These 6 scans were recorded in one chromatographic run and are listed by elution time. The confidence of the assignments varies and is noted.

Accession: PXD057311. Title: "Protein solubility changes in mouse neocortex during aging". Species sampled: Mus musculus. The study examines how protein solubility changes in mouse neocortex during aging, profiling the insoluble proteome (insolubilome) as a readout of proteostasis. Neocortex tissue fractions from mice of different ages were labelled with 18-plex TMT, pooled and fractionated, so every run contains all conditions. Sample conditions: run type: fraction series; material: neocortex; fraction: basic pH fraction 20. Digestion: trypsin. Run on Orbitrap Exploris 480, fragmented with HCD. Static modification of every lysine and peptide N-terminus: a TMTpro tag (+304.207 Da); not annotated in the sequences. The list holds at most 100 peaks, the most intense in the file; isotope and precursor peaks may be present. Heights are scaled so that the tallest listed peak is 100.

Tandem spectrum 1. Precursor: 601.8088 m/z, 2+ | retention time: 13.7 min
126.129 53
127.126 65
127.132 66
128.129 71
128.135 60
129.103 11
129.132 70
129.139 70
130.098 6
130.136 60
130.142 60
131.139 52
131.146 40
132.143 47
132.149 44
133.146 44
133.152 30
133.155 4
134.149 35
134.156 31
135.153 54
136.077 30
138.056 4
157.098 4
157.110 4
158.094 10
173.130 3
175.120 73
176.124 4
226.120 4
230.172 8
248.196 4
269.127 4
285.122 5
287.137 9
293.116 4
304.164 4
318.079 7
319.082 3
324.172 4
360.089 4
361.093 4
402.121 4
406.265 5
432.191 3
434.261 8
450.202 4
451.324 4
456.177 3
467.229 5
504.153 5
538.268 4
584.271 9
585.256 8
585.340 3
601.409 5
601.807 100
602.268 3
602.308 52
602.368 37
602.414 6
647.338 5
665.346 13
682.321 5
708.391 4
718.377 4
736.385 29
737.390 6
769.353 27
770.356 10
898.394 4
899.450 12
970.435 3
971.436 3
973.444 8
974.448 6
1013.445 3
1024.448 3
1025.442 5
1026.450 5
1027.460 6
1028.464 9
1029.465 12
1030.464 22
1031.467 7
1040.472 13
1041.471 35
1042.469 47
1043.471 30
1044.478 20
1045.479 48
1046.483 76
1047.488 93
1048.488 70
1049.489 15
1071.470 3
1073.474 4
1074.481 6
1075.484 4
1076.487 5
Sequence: ESGSAYER (almost certain, 99%)
Mods: only the fixed ones
Chemical formula: C44[13C]7H80N12[15N]2O19
Intensity explained: 65%
Cleavages seen: 6 of 7
Peak annotations:
mz,ion
126.129,reporter ion
127.126,reporter ion
127.132,reporter ion
128.129,reporter ion
128.135,reporter ion
129.132,reporter ion
129.139,reporter ion
130.136,reporter ion
130.142,reporter ion
131.139,reporter ion
131.146,reporter ion
132.143,reporter ion
132.149,reporter ion
133.146,reporter ion
133.152,reporter ion
133.155,reporter ion
134.149,reporter ion
134.156,reporter ion
135.153,reporter ion
136.077,Imm-Y
157.110,y_1-H2O
158.094,y_1-NH3
175.120,y_1
176.124,y_1 M+1
287.137,y_2-NH3
304.164,y_2
406.265,a_1
434.261,b_1
450.202,y_3-NH3
467.229,y_3
538.268,y_4
601.807,precursor(2+)
602.308,precursor(2+) M+1
647.338,b_4-H2O
665.346,b_4
682.321,y_6
708.391,a_5
718.377,b_5-H2O
736.385,b_5
737.390,b_5 M+1
769.353,y_7
770.356,y_7 M+1
899.450,b_6

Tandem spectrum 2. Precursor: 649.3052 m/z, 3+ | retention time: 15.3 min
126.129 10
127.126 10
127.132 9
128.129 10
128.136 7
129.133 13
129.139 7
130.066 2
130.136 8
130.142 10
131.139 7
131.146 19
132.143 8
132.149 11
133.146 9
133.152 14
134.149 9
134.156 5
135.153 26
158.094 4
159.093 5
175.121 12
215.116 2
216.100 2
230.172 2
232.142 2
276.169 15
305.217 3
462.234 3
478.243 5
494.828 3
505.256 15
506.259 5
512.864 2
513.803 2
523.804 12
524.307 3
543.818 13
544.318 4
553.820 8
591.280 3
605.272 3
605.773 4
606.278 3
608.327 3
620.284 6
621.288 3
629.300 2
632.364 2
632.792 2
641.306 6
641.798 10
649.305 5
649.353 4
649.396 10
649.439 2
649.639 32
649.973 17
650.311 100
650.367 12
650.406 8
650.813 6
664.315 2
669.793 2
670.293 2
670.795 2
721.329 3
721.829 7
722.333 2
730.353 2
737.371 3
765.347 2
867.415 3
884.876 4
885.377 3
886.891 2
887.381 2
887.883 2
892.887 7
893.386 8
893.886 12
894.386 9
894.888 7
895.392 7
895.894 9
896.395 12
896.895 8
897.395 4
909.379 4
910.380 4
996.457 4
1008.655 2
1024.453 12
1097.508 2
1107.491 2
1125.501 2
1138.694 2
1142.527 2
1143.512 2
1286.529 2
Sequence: SSEEGSRSSDDSWGR (almost certain, 99%)
Mods: only the fixed ones
Chemical formula: C71[13C]7H121N23[15N]2O33
Intensity explained: 40%
Cleavages seen: 7 of 14
Peak annotations:
mz,ion
126.129,reporter ion
127.126,reporter ion
127.132,reporter ion
128.129,reporter ion
128.136,reporter ion
129.133,reporter ion
129.139,reporter ion
130.136,reporter ion
130.142,reporter ion
131.139,reporter ion
131.146,reporter ion
132.143,reporter ion
132.149,reporter ion
133.146,reporter ion
133.152,reporter ion
134.149,reporter ion
134.156,reporter ion
135.153,reporter ion
158.094,y_1-NH3
159.093,Imm-W
175.121,y_1
215.116,y_2-NH3
232.142,y_2
305.217,whole tag
505.256,y_4
506.259,y_4 M+1
605.272,y_11(2+)
605.773,y_11(2+) M+1
606.278,y_11(2+) M+2
608.327,b_3
620.284,y_5
621.288,y_5 M+1
649.305,precursor(3+)
669.793,y_12(2+)
670.293,y_12(2+) M+1
670.795,y_12(2+) M+2
721.329,b_11(2+)
737.371,b_4
909.379,y_8
910.380,y_8 M+1

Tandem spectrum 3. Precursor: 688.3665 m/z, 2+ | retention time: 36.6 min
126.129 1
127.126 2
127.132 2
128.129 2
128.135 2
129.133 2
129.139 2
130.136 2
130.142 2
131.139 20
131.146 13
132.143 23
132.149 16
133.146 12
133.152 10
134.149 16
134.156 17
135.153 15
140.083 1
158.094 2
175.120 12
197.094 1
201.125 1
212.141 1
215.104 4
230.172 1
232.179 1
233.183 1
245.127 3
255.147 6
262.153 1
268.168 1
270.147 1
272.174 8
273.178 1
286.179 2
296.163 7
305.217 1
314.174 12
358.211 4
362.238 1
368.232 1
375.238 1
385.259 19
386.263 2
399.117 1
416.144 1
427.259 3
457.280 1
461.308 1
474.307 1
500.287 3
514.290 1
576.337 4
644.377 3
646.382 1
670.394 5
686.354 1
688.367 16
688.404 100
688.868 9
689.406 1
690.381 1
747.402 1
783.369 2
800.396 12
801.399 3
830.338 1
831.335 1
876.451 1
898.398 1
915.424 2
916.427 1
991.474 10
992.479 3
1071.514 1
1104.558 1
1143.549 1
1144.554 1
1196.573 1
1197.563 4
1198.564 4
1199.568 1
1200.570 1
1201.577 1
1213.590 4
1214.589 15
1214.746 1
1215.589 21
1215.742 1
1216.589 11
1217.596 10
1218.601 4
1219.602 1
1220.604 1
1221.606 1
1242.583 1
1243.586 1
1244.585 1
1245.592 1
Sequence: GVDNGEDIPR (almost certain, 99%)
Mods: only the fixed ones
Chemical formula: C51[13C]7H95N15[15N]2O21
Intensity explained: 54%
Cleavages seen: 9 of 9
Peak annotations:
mz,ion
126.129,reporter ion
127.126,reporter ion
127.132,reporter ion
128.129,reporter ion
128.135,reporter ion
129.133,reporter ion
129.139,reporter ion
130.136,reporter ion
130.142,reporter ion
131.139,reporter ion
131.146,reporter ion
132.143,reporter ion
132.149,reporter ion
133.146,reporter ion
133.152,reporter ion
134.149,reporter ion
134.156,reporter ion
135.153,reporter ion
158.094,y_1-NH3
175.120,y_1
215.104,internal VD
255.147,y_2-NH3
272.174,y_2
273.178,y_2 M+1
305.217,whole tag
362.238,b_1
368.232,y_3-NH3
385.259,y_3
386.263,y_3 M+1
416.144,internal DNGE
461.308,b_2
500.287,y_4
576.337,b_3
686.354,y_6
688.367,precursor(2+)
688.868,precursor(2+) M+1
690.381,b_4
747.402,b_5
783.369,y_7-NH3
800.396,y_7
801.399,y_7 M+1
876.451,b_6
898.398,y_8-NH3
915.424,y_8
916.427,y_8 M+1
991.474,b_7
992.479,b_7 M+1
1104.558,b_8

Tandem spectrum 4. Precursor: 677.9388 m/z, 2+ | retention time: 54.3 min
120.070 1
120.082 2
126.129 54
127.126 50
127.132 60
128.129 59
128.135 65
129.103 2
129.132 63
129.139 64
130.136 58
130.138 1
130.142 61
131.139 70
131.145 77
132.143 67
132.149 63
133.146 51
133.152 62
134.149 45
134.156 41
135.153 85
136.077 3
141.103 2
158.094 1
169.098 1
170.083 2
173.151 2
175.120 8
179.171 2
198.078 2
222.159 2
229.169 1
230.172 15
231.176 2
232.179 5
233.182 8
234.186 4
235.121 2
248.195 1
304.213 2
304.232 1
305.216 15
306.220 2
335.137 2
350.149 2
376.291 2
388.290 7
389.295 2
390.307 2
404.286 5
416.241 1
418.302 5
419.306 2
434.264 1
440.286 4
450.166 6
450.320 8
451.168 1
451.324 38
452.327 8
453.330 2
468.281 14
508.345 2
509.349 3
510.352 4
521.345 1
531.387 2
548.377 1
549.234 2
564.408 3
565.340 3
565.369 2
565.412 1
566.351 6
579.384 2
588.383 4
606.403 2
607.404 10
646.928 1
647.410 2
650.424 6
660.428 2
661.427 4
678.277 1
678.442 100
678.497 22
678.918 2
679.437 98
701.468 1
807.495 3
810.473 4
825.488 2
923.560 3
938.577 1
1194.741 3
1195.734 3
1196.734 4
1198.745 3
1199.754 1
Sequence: IISSAQK (about even, 60%); LISSAQK (less likely, 15%); LLSSAQK (less likely, 15%)
The sequence fits with Ile and with Leu.
Peak annotations (top candidate):
mz,ion
126.129,reporter ion
127.126,reporter ion
127.132,reporter ion
128.129,reporter ion
128.135,reporter ion
129.132,reporter ion
129.139,reporter ion
130.136,reporter ion
130.138,reporter ion
130.142,reporter ion
131.139,reporter ion
131.145,reporter ion
132.143,reporter ion
132.149,reporter ion
133.146,reporter ion
133.152,reporter ion
134.149,reporter ion
134.156,reporter ion
135.153,reporter ion
305.216,whole tag
306.220,whole tag M+1
390.307,a_1
418.302,b_1
419.306,b_1 M+1
451.324,y_1
452.327,y_1 M+1
453.330,y_1 M+2
531.387,b_2
579.384,y_2
650.424,y_3

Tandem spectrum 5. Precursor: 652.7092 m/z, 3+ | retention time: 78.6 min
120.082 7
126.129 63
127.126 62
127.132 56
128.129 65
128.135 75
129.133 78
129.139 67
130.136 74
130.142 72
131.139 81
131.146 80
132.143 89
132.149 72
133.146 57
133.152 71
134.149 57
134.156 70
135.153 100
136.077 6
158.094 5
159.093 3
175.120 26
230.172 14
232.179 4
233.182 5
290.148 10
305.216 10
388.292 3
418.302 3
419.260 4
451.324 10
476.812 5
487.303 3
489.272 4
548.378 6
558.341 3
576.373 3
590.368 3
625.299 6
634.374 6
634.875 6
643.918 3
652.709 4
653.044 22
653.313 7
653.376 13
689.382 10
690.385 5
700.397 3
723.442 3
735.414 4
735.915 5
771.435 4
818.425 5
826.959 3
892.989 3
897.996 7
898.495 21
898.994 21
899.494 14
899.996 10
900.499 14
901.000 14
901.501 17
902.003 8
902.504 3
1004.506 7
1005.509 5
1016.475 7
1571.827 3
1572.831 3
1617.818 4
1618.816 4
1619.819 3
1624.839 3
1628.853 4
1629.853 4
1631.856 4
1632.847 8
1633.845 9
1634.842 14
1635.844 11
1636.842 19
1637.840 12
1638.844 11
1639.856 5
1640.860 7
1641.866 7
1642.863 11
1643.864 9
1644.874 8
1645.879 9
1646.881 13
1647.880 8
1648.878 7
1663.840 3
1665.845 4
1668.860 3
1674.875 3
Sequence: NTKWEMAAQLR (almost certain, 99%)
Mods: only the fixed ones
Chemical formula: C74[13C]14H144N20[15N]4O23S
Intensity explained: 74%
Cleavages seen: 7 of 10
Peak annotations:
mz,ion
126.129,reporter ion
127.126,reporter ion
127.132,reporter ion
128.129,reporter ion
128.135,reporter ion
129.133,reporter ion
129.139,reporter ion
130.136,reporter ion
130.142,reporter ion
131.139,reporter ion
131.146,reporter ion
132.143,reporter ion
132.149,reporter ion
133.146,reporter ion
133.152,reporter ion
134.149,reporter ion
134.156,reporter ion
135.153,reporter ion
158.094,y_1-NH3
159.093,Imm-W
175.120,y_1
305.216,whole tag
419.260,b_1
476.812,b_3(2+)
487.303,y_4
558.341,y_5
634.374,b_5(2+)
634.875,b_5(2+) M+1
652.709,precursor(3+)
689.382,y_6
690.385,y_6 M+1
735.414,b_7(2+)
735.915,b_7(2+) M+1
818.425,y_7
1004.506,y_8
1005.509,y_8 M+1

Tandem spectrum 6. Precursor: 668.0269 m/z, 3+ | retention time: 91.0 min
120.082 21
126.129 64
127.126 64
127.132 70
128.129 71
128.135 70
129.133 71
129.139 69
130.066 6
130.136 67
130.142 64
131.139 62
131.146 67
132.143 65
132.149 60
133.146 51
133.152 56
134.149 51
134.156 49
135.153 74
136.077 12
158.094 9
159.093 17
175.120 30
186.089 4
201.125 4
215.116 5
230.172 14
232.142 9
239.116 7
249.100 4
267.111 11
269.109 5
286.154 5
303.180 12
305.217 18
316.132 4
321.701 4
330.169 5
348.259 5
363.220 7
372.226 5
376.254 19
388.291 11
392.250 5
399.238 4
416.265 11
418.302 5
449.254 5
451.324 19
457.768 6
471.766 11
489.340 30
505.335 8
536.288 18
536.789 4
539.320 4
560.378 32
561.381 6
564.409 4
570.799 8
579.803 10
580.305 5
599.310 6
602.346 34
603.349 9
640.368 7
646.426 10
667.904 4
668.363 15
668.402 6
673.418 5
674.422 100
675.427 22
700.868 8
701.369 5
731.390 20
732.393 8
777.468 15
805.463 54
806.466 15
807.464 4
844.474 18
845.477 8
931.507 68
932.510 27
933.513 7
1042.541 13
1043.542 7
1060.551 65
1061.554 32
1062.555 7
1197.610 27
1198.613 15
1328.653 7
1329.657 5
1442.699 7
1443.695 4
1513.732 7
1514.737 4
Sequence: ALANMHESLEWLAGR (almost certain, 99%)
Mods: only the fixed ones
Chemical formula: C82[13C]7H141N23[15N]2O25S
Intensity explained: 92%
Cleavages seen: 14 of 14
Peak annotations:
mz,ion
126.129,reporter ion
127.126,reporter ion
127.132,reporter ion
128.129,reporter ion
128.135,reporter ion
129.133,reporter ion
129.139,reporter ion
130.136,reporter ion
130.142,reporter ion
131.139,reporter ion
131.146,reporter ion
132.143,reporter ion
132.149,reporter ion
133.146,reporter ion
133.152,reporter ion
134.149,reporter ion
134.156,reporter ion
135.153,reporter ion
158.094,y_1-NH3
159.093,Imm-W
175.120,y_1
186.089,internal AN
201.125,internal SL
215.116,y_2-NH3
232.142,y_2
239.116,internal HE-CO
249.100,internal HE-H2O
267.111,internal HE
269.109,internal MH
286.154,y_3-NH3
303.180,y_3
305.217,whole tag
316.132,internal EW
330.169,internal ESL
348.259,a_1
376.254,b_1
399.238,y_4-NH3
416.265,y_4
471.766,b_6(2+)
489.340,b_2
536.288,b_7(2+)
536.789,b_7(2+) M+1
560.378,b_3
561.381,b_3 M+1
570.799,b_8-H2O(2+)
579.803,b_8(2+)
580.305,b_8(2+) M+1
599.310,y_10(2+)
602.346,y_5
603.349,y_5 M+1
646.426,a_4
674.422,b_4
675.427,b_4 M+1
700.868,b_10(2+)
701.369,b_10(2+) M+1
731.390,y_6
732.393,y_6 M+1
777.468,a_5
805.463,b_5
806.466,b_5 M+1
807.464,b_5 M+2
844.474,y_7
845.477,y_7 M+1
931.507,y_8
932.510,y_8 M+1
933.513,y_8 M+2
1042.541,y_9-H2O
1043.542,y_9-H2O M+1
1060.551,y_9
1061.554,y_9 M+1
1062.555,y_9 M+2
1197.610,y_10
1198.613,y_10 M+1
1328.653,y_11
1329.657,y_11 M+1
1442.699,y_12
1443.695,y_12 M+1
1513.732,y_13
1514.737,y_13 M+1